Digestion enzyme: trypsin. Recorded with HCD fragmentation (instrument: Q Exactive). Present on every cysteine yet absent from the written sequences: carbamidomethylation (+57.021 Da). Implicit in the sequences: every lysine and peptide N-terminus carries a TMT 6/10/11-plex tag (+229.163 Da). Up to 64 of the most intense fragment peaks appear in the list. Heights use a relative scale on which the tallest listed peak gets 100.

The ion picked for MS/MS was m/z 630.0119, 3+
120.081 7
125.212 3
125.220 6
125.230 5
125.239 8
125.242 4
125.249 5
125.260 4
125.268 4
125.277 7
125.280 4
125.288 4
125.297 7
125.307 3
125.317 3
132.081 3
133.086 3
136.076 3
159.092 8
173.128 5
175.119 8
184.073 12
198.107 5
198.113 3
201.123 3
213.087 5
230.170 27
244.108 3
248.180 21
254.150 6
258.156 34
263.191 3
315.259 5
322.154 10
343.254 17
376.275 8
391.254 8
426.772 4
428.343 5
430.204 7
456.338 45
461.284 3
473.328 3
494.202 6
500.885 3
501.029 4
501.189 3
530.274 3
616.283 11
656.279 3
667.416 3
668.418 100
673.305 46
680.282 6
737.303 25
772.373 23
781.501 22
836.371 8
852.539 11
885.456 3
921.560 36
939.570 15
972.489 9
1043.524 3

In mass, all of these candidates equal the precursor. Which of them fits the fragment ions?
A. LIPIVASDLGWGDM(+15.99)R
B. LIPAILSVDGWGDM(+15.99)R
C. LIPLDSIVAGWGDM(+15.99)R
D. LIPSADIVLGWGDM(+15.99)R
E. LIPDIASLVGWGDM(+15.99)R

Choice E (LIPDIASLVGWGDM(+15.99)R). Ion matches (b and y): 7 for A, 7 for B, 8 for C, 8 for D and 12 for E.

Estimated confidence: near certain
Matched peaks: immonium W = 159.092, SL-CO internal = 173.128, y1 = 175.119, SL internal = 201.123, PD internal = 213.087, whole tag = 230.170, GW internal = 244.108, y2-CH4SO = 258.156, a1 = 315.259, y2 = 322.154, b1 = 343.254, a2 = 428.343, y4-CH4SO = 430.204, b2 = 456.338, y4 = 494.202, y5-CH4SO = 616.283, b4 = 668.418, y6-CH4SO = 673.305, y5 = 680.282, y6 = 737.303, y7-CH4SO = 772.373, b5 = 781.501, y7 = 836.371, b6 = 852.539, y8-CH4SO = 885.456, b7-H2O = 921.560, b7 = 939.570, y9-CH4SO = 972.489, y10-CH4SO = 1043.524